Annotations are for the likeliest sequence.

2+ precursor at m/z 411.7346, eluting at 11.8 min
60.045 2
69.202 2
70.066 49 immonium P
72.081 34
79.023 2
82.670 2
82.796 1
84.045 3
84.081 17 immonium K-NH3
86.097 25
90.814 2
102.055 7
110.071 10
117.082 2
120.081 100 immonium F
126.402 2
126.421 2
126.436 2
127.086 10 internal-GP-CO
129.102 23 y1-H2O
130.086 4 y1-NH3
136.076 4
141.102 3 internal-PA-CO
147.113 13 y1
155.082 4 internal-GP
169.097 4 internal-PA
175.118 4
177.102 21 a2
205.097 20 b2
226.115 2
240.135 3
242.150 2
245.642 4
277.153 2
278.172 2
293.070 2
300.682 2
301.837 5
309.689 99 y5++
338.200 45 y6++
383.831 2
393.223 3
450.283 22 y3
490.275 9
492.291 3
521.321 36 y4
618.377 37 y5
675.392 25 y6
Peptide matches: {"FGPAFRK": "very strong"}
Mods: none | Theoretical neutral mass: 821.4548 Da | Share of listed intensity explained: 79% | Cleavages seen: 5 of 6 | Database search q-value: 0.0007 | Source protein: glycine--tRNA ligase (SMACR_08842, A0A8S8ZGD1) | Protein positions: 498-504 | Taxon: Sordaria macrospora | Observed mass: 821.455 Da

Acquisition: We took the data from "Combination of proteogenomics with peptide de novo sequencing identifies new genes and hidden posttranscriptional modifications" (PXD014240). Source organism: Sordaria macrospora. Conditions of this sample: strain: R19027 (wild type); genotype: wild type; genome: PRJNA391581; material: mycelium; time: 7 days; medium: BMM liquid medium; method: trypsin digestion, pH 8. Proteins were digested with trypsin.